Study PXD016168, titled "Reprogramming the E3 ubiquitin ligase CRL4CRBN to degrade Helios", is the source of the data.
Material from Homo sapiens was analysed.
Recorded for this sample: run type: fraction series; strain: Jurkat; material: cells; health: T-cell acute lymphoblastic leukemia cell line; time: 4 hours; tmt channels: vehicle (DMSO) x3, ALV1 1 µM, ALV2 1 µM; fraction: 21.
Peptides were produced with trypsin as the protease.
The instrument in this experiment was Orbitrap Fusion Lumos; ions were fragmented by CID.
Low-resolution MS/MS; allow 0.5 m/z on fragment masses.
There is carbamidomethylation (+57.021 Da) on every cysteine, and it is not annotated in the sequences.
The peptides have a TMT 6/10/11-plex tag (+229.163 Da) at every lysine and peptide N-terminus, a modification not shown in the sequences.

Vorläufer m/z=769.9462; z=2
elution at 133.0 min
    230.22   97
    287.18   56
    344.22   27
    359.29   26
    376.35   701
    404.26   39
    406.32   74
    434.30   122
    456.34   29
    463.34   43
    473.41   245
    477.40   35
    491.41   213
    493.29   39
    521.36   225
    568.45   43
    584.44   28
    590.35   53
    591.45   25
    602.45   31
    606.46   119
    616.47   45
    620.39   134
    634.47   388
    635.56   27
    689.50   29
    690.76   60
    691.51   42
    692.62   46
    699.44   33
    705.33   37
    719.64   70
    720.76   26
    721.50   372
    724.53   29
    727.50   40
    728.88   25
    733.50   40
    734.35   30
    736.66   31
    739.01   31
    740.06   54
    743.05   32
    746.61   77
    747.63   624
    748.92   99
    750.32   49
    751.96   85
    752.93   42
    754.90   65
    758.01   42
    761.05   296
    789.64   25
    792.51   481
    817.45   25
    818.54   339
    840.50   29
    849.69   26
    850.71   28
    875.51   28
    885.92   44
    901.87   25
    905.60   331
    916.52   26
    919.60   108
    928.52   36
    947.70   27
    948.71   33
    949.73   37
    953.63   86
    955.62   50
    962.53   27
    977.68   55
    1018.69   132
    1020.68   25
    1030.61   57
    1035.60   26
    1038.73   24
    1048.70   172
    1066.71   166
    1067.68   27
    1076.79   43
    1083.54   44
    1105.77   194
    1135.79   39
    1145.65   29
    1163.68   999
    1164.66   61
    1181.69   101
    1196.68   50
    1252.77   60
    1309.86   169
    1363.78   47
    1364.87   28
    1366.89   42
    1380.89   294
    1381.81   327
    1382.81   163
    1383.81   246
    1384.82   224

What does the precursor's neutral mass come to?
Mass (neutral) 1537.878 Da, computed as (m/z − 1.00728) × 2.

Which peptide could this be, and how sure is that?
- GFSLLATEDK	99%

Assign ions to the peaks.
287.18 [b1], 359.29 [y1-NH3], 376.35 [y1], 406.32 [a2], 434.30 [b2], 473.41 [y2-H2O], 491.41 [y2], 493.29 [a3], 521.36 [b3], 602.45 [y3-H2O], 606.46 [a4], 616.47 [b4-H2O], 620.39 [y3], 634.47 [b4], 635.56 [b4 isotope], 721.50 [y4], 747.63 [b5], 761.05 [parent-H2O 2+], 792.51 [y5], 818.54 [b6], 905.60 [y6], 919.60 [b7], 1018.69 [y7], 1020.68 [a8], 1030.61 [b8-H2O], 1048.70 [b8], 1105.77 [y8], 1145.65 [b9-H2O], 1163.68 [b9], 1164.66 [b9 isotope], 1252.77 [y9]

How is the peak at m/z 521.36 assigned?
The identity of the m/z 521.36 peak is b3: the first 3 residues (GFS), charge 1+.

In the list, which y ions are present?
y1, y2, y3, y4, y5, y6, y7, y8 and y9.

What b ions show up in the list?
b1, b2, b3, b4, b5, b6, b7, b8 and b9.